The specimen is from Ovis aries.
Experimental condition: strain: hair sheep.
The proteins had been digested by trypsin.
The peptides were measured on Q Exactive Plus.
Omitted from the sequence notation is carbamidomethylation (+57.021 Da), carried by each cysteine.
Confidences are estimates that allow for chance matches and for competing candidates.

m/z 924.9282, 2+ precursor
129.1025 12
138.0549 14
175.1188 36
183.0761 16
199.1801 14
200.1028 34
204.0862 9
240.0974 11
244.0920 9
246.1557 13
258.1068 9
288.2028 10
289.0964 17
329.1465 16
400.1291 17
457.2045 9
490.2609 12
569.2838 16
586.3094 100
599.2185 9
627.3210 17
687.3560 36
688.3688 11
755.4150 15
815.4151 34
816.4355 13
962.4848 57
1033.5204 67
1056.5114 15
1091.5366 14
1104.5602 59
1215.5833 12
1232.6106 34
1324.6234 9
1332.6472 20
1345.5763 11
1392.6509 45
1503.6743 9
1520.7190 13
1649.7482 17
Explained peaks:
175.1188 y(1)
183.0761 b(2)-NH3
200.1028 b(2)
240.0974 int(QE-H2O)
246.1557 y(2)
258.1068 int(QE)
289.0964 int(QC)
329.1465 b(3)
457.2045 b(4)
569.2838 y(5)-NH3
586.3094 y(5)
599.2185 b(5)-H2O
687.3560 y(6)
815.4151 y(7)
962.4848 y(8)
1033.5204 y(9)
1104.5602 y(10)
1215.5833 y(11)-NH3
1232.6106 y(11)
1392.6509 y(12)
1503.6743 y(13)-NH3
1520.7190 y(13)
1649.7482 y(14)
Candidates, best first:
1) AQEQCQAAFQTPGWAR, secure, 99%
Modified residues: only the fixed ones; Calculated monoisotopic mass: 1847.8373 Da; Cleavages seen: 12 of 15; Measured neutral mass: 1847.842 Da; Residues whose order the peaks leave open: A1-Q2, P12-W14